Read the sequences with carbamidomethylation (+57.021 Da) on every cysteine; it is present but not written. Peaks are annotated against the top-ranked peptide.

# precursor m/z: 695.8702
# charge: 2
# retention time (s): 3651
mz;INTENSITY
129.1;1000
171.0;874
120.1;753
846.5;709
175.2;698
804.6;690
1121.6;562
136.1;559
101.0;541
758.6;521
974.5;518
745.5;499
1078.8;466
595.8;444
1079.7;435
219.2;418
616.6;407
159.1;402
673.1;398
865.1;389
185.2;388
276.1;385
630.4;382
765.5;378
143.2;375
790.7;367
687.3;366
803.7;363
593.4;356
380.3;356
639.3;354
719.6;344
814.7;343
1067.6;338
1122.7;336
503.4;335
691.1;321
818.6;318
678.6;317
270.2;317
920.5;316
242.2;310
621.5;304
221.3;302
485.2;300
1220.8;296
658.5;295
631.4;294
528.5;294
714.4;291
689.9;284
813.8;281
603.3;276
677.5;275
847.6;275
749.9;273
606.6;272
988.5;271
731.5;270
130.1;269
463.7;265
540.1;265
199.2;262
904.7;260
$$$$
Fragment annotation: y1+ +R at 175.2; y5+ at 630.4; y6+ +D at 745.5; y7+ +T at 846.5; y8+ +Q at 974.5; y9+ +F at 1121.6; y10+ +V at 1220.8; b2+ +AV at 171.0; b3+ +V at 270.2; b9+ at 988.5; b5-NH3+ at 528.5; a2+ at 143.2; a3+ at 242.2; precursor-H2O++ at 687.3; Imm-F at 120.1; y7+ isotope at 847.6; y9+ isotope at 1122.7
Top hit: AVVFQTDVQLDR, almost certain
Chemical formula: C61H99N17O20
Precursor mass error: +0.4 ppm
Share of listed intensity explained: 31%
Bond coverage: 8 of 11
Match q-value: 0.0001
Protein's organism: Toxoplasma gondii
Residues the ladder does not order: A1-V2, V8-Q9, L10-D11

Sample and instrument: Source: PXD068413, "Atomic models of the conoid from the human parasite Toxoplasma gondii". The analysed material came from Toxoplasma gondii. Proteins were subjected to digestion with trypsin. Spectra were acquired on Orbitrap Eclipse. Fragment masses are of low resolution, good to about 0.5 m/z.